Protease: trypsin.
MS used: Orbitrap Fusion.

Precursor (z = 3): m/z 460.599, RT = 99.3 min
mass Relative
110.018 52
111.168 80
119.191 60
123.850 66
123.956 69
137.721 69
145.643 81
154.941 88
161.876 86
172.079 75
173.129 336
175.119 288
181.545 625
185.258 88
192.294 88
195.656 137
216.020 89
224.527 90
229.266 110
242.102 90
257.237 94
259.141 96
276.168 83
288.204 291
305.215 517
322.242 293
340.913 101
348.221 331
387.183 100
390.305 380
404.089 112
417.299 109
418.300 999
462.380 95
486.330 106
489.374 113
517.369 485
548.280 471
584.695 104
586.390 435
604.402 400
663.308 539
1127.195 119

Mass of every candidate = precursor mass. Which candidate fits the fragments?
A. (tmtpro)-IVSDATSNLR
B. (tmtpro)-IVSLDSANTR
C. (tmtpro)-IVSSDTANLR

B, that is, (tmtpro)-IVSLDSANTR. The matched b and y ions number 5 for A, 7 for B and 5 for C.

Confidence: 0.99
Peak assignments: b1 418.30; y6 663.31; whole tag 305.22; b2 517.37; y5 548.28; b3-H2O 586.39; b3 604.40; a1 390.31; y1 175.12; a2 489.37; y2-NH3 259.14; y2 276.17